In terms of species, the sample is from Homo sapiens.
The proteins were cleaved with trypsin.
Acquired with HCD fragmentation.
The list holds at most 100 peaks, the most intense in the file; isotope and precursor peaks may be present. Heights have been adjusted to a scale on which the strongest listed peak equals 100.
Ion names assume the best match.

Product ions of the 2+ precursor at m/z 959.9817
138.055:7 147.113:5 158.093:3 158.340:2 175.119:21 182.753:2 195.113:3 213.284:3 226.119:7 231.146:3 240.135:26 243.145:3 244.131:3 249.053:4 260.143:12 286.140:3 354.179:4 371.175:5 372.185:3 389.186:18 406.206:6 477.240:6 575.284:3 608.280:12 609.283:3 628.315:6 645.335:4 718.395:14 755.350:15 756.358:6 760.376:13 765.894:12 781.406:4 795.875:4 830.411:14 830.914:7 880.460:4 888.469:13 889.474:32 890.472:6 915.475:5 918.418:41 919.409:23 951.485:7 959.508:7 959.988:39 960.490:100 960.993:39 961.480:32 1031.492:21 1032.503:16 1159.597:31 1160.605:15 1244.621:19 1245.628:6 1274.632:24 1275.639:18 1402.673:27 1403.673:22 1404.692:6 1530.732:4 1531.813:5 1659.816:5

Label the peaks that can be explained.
{"175.119": "y1 +R", "406.206": "y4 +GSS", "477.240": "y5 +A", "608.280": "y6 +M", "755.350": "y7 +F", "918.418": "y8 +Y", "1031.492": "y9 +I", "1159.597": "y10 +K", "1274.632": "y11 +D", "1402.673": "y12 +Q", "765.894": "y13++ +K", "1659.816": "y14 +E", "830.411": "y14++", "260.143": "b2 +MK", "389.186": "b3 +E", "645.335": "b5 +KQ", "760.376": "b6 +D", "888.469": "b7 +K", "158.093": "y1-NH3", "371.175": "b3-H2O", "628.315": "b5-NH3", "951.485": "p-NH3++", "244.131": "internal DK", "372.185": "internal KQD", "609.283": "y6 isotope", "756.358": "y7 isotope", "830.914": "y14++ isotope", "1032.503": "y9 isotope", "1160.605": "y10 isotope", "1275.639": "y11 isotope", "1403.673": "y12 isotope"}

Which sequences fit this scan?
  MKEKQDKIYFMAGSSR (confidence 0.99)

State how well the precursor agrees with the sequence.
Expected m/z 959.9793; deviation +2.5 ppm.

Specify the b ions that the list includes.
b2, b3, b5, b6 and b7.

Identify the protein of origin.
Endoplasmin (HSP90B1, P14625), residues 531 to 546.